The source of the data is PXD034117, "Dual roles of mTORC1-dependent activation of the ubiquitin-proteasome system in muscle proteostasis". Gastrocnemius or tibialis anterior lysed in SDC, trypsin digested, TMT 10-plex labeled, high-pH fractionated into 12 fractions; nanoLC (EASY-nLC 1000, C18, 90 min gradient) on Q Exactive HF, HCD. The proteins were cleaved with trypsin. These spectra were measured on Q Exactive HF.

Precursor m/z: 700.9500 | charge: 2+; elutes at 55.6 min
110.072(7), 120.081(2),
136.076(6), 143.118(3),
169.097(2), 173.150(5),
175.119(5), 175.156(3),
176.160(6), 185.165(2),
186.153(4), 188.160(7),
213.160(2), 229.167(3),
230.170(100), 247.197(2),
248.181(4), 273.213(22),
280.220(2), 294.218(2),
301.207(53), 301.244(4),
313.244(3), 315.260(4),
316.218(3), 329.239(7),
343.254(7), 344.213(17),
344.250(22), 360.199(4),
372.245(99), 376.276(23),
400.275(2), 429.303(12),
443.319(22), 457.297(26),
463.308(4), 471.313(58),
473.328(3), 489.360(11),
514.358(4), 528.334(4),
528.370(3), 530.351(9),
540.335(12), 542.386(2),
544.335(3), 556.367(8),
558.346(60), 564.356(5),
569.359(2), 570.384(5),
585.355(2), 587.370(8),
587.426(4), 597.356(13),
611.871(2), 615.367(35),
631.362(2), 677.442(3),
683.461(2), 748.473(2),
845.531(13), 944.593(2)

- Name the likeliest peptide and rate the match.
  #1 [TMT6plex]-NIVPALTSK[TMT6plex]: 0.99

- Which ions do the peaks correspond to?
  230.170 tag ion; 316.218 a1; 344.213 b1; 376.276 y1; 429.303 a2; 457.297 b2; 463.308 y2; 528.370 a3; 556.367 b3; 564.356 y3; 677.442 y4; 748.473 y5; 845.531 y6; 944.593 y7